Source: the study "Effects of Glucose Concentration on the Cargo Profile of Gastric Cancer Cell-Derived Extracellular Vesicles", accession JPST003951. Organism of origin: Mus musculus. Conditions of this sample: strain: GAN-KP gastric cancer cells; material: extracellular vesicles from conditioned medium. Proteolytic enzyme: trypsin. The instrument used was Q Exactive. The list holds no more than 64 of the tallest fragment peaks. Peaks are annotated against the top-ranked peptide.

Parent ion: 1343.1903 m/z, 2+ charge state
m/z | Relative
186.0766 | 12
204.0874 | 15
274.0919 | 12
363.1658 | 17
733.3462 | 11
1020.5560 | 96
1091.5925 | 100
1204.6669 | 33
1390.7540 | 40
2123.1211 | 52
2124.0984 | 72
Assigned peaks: y9 = 1020.5560, y10 = 1091.5925, y11 = 1204.6669, y12 = 1390.7540, y19 = 2123.1211, b3 = 363.1658
First choice: FSQVTPTSFTAQWIAPSVQLTGYR (good)
Modified residues: none
Formula: C124H185N31O36
Intensity explained: 74%
Bonds covered: 6 of 23
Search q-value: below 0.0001
Observed mass: 2684.366 Da
Order taken from the database: F1-Q3, V4-T5, P6-Q12, P16-R24